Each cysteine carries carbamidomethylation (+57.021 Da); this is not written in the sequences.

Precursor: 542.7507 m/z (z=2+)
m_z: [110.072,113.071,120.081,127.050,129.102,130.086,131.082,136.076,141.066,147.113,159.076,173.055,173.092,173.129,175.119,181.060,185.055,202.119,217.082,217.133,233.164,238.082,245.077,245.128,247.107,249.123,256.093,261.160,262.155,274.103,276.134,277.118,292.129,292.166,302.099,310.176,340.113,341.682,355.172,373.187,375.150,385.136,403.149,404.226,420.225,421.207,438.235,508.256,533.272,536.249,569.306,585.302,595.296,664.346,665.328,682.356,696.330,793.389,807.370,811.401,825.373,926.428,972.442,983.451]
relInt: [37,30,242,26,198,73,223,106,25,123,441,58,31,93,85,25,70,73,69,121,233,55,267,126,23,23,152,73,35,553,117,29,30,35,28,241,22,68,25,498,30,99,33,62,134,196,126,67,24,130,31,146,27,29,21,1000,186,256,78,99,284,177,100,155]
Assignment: TGDEPFQYK [99%]
PTMs: none
Elemental formula: C49H69N11O17
Theoretical neutral mass: 1083.4873 Da
Mass error: -0.4 ppm
Bonds covered: 8 of 8
Protein: Glutamine synthetase (GLUL, P15104)
Protein positions: 364-372
Organism: Homo sapiens
Observed mass: 1083.487 Da
Residues whose order the peaks leave open: none
What each peak is: 147.113 is y1; 310.176 is y2; 438.235 is y3; 585.302 is y4; 682.356 is y5; 341.682 is y5^2; 811.401 is y6; 926.428 is y7; 983.451 is y8; 159.076 is b2; 274.103 is b3; 403.149 is b4; 129.102 is y1-H2O; 130.086 is y1-NH3; 292.166 is y2-H2O; 420.225 is y3-H2O; 421.207 is y3-NH3; 665.328 is y5-NH3; 793.389 is y6-H2O; 141.066 is b2-H2O; 256.093 is b3-H2O; 385.136 is b4-H2O; 131.082 is a2; 375.150 is a4; 173.055 is internal-GD; 217.082 is internal-DE-CO; 217.133 is internal-PF-CO; 245.077 is internal-DE; 245.128 is internal-PF; 276.134 is internal-FQ; 292.129 is internal-QY; 302.099 is internal-GDE; 373.187 is internal-PFQ; 536.249 is internal-PFQY; 120.081 is imm F; 136.076 is imm Y

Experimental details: The specimen is from Homo sapiens. The spectra were recorded with HCD fragmentation.